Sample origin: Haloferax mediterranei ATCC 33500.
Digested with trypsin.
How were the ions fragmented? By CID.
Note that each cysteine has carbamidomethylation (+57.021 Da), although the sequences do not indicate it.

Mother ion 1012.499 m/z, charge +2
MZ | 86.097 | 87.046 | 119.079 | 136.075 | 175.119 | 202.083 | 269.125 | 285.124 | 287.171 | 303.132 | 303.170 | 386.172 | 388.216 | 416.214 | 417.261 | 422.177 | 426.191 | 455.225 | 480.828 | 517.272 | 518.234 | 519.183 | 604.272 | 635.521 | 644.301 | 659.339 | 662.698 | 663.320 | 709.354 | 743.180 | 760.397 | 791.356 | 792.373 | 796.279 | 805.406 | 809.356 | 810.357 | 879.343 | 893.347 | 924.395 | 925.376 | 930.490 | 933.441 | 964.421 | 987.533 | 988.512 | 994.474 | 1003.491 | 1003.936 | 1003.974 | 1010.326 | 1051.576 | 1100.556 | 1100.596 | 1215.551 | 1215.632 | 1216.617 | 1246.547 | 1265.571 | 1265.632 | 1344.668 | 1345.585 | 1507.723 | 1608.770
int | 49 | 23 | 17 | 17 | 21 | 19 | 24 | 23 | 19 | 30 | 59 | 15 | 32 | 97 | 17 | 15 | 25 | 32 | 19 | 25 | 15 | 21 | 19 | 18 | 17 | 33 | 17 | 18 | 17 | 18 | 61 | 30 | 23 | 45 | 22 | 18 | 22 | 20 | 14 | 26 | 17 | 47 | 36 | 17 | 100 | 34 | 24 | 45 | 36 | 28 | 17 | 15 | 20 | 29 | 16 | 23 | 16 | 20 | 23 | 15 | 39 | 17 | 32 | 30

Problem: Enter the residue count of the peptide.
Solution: It has 19 residues.

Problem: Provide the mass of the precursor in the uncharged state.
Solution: Applying (m/z − 1.00728) × 2 yields 2022.983 Da.

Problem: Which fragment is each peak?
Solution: 175.12 is y1 +R, 659.34 is y5, 760.40 is y6 +T, 930.49 is y8 +GL, 987.53 is y9 +G, 1100.60 is y10 +I, 1215.63 is y11 +D, 1344.67 is y12 +E, 1507.72 is y13 +Y, 303.13 is b4, 416.21 is b5 +I, 809.36 is b8 +TYE, 924.40 is b9 +D, 1608.77 is b16, 285.12 is b4-H2O, 791.36 is b8-H2O, 388.22 is a5, 1003.49 is p-H2O++, 1003.97 is p-NH3++, 202.08 is GSG internal, 86.10 is imm(L/I), 136.08 is imm(Y)

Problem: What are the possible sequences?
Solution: TGSGITYEDIGGLTNEIQR - very strong

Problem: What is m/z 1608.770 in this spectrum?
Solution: The ion b16 accounts for m/z 1608.770: the first 16 residues (TGSGITYEDIGGLTNE), charge 1+.